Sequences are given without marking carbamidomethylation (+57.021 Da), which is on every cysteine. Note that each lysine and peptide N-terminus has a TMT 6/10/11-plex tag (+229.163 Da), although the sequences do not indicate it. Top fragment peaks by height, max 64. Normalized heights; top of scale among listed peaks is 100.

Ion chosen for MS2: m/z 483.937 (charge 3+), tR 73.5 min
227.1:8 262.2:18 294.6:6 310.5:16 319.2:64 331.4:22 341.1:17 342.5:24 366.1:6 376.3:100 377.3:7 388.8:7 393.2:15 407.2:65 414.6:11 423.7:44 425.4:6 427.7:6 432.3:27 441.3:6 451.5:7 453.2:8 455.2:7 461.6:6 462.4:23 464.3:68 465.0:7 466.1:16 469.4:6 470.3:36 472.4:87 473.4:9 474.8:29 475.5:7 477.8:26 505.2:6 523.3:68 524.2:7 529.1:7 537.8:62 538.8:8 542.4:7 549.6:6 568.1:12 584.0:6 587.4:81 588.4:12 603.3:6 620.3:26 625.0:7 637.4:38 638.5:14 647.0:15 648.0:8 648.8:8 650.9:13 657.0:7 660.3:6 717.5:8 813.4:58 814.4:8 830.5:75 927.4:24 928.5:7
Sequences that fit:
* EIDPENFK - firm
Mods: only the fixed ones | Bonds covered: 5 of 7 | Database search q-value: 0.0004 | Source protein: Small subunit processome component 20 homolog (UTP20, O75691) | Protein positions: 2413-2420 | Species: Homo sapiens | Neutral mass: 1448.789 Da | Order taken from the database: E1-I2, P4-E5
Peak identities:
227.1 8 none
262.2 18 y(2)^2
294.6 6 none
310.5 16 none
319.2 64 y(3)^2
331.4 22 none
341.1 17 none
342.5 24 none
366.1 6 none
376.3 100 y(1)
377.3 7 y(1)+i
388.8 7 none
393.2 15 none
407.2 65 b(5)^2
414.6 11 none
423.7 44 none
425.4 6 none
427.7 6 none
432.3 27 y(5)^2
441.3 6 none
451.5 7 none
453.2 8 none
455.2 7 none
461.6 6 none
462.4 23 none
464.3 68 b(6)^2
465.0 7 none
466.1 16 none
469.4 6 none
470.3 36 none
472.4 87 b(2)
473.4 9 b(2)+i
474.8 29 none
475.5 7 none
477.8 26 none
505.2 6 none
523.3 68 y(2)
524.2 7 y(2)+i
529.1 7 none
537.8 62 b(7)^2
538.8 8 none
542.4 7 none
549.6 6 none
568.1 12 none
584.0 6 none
587.4 81 b(3)
588.4 12 b(3)+i
603.3 6 none
620.3 26 y(3)-NH3
625.0 7 none
637.4 38 y(3)
638.5 14 y(3)+i
647.0 15 none
648.0 8 none
648.8 8 none
650.9 13 none
657.0 7 none
660.3 6 none
717.5 8 none
813.4 58 b(5)
814.4 8 b(5)+i
830.5 75 none
927.4 24 b(6)
928.5 7 b(6)+i

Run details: The biological material was derived from Homo sapiens. Sample details: fraction: 17. Protease: trypsin. Acquisition details: instrument Orbitrap Fusion Lumos, fragmentation CID. Low-resolution MS/MS; allow 0.5 m/z on fragment masses.